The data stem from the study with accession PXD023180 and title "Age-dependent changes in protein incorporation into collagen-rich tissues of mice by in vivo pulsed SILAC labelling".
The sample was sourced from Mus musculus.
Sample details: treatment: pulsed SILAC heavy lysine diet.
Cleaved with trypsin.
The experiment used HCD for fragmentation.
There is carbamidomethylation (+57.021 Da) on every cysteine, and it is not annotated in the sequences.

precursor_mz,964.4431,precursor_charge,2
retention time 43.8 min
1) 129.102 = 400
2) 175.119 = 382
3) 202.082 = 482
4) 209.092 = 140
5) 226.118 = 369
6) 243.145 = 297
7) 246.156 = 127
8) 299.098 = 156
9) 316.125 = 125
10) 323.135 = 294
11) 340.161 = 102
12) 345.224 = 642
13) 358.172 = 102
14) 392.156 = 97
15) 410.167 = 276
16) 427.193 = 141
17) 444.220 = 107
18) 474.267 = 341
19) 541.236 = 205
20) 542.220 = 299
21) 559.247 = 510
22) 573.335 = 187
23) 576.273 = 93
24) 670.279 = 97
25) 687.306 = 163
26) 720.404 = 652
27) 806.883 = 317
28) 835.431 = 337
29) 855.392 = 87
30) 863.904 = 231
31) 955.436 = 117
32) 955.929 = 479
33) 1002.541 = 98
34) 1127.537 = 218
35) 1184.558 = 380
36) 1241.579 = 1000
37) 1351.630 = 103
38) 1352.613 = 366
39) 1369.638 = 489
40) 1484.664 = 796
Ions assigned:
- 175.12: y1
- 202.08: b2
- 243.15: int. NK
- 299.10: b3-NH3
- 316.13: b3
- 345.22: y3
- 358.17: int. NKD
- 427.19: b4-NH3
- 444.22: b4
- 474.27: y4
- 541.24: b5-H2O
- 542.22: b5-NH3
- 559.25: b5
- 573.34: y5
- 670.28: b6-NH3
- 687.31: b6
- 720.40: y6
- 806.88: y14(2+)
- 835.43: y7
- 855.39: y15-NH3(2+)
- 863.90: y15(2+)
- 955.44: p-H2O(2+)
- 955.93: p-NH3(2+)
- 1127.54: y9
- 1184.56: y10
- 1241.58: y11
- 1351.63: y12-H2O
- 1352.61: y12-NH3
- 1369.64: y12
- 1484.66: y13
Possible identities:
* SNNKDQGGYEDFVEGLR [99%]
Error: +0.4 ppm; Share of listed intensity explained: 83%; Backbone bonds with an ion: 13 of 16; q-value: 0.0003; Protein match: Myosin light chain 1/3, skeletal muscle isoform (Myl1, P05977); Protein's organism: Mus musculus; Cleavage: one end was not made by the enzyme; Residues the ladder does not order: S1-N2, Y9-E10, G15-L16